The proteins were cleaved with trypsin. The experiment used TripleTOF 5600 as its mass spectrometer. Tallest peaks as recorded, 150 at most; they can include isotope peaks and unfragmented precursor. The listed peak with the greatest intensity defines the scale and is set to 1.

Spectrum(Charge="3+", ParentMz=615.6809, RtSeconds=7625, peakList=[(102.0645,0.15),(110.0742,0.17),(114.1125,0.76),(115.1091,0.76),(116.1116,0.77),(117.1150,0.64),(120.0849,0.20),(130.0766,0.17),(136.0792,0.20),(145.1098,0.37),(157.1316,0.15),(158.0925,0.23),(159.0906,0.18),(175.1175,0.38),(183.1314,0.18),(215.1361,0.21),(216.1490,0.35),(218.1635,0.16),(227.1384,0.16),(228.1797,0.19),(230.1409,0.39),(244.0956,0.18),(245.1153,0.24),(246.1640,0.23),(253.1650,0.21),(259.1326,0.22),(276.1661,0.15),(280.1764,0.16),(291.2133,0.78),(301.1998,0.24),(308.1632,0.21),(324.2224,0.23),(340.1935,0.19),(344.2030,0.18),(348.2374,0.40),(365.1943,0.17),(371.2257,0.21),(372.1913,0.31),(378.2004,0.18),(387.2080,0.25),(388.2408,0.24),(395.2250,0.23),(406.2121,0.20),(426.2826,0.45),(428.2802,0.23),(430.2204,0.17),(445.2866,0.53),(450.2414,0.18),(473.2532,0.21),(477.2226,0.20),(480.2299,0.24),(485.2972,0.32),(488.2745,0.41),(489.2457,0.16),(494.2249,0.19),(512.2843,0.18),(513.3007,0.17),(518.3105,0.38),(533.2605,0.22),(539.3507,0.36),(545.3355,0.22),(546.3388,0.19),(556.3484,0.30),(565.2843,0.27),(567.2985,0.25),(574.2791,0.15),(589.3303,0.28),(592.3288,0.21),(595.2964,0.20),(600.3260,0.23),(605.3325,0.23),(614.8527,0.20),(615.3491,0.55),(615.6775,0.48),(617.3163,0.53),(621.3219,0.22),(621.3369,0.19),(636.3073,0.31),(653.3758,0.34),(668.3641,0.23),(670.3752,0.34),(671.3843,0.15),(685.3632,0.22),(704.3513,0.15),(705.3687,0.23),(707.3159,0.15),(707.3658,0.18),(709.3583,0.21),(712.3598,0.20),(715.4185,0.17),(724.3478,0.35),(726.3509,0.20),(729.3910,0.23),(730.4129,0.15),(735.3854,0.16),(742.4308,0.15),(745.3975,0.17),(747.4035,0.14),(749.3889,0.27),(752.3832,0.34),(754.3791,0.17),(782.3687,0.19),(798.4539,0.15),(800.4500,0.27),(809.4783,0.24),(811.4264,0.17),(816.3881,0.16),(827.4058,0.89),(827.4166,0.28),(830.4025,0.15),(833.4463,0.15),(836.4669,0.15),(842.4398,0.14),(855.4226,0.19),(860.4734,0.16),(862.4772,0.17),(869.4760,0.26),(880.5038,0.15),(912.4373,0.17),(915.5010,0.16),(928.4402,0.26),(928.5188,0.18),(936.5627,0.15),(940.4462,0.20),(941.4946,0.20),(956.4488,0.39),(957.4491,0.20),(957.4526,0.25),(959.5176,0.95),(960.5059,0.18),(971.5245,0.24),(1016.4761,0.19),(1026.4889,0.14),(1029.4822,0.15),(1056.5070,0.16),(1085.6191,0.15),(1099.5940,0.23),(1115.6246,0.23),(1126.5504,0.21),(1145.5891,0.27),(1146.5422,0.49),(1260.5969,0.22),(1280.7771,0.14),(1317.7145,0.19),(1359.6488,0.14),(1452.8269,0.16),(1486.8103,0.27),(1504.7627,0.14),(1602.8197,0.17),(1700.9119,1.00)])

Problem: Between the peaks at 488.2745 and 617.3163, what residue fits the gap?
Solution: For a gap of 129.0418, the match is glutamate (E), with residue mass 129.0426.

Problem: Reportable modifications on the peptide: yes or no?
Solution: Yes, the following: an iTRAQ 4-plex tag on the N-terminus.

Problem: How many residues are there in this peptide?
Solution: A total of 15 residues.

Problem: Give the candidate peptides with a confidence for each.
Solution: [+144.1021]-TLEELRPLLAATMSR - secure

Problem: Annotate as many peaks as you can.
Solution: 175.1175 (y1) | 494.2249 (y4) | 565.2843 (y5) | 636.3073 (y6) | 749.3889 (y7) | 862.4772 (y8) | 959.5176 (y9) | 1115.6246 (y10) | 1486.8103 (y13) | 800.4500 (y14²⁺) | 488.2745 (b3) | 617.3163 (b4) | 730.4129 (b5) | 1280.7771 (b10) | 1452.8269 (b12) | 158.0925 (y1-NH3) | 670.3752 (y12-H2O²⁺) | 735.3854 (y13-NH3²⁺) | 869.4760 (b6-NH3) | 218.1635 (a1) | 615.6775 (p³⁺) | 145.1098 (cleaved tag) | 114.1125 (reporter ion) | 115.1091 (reporter ion) | 116.1116 (reporter ion) | 117.1150 (reporter ion)

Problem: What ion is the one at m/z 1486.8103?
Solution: The signal at m/z 1486.8103 is annotated y13: the last 13 residues (EELRPLLAATMSR), charge 1+.

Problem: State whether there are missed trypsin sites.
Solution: No missed cleavages.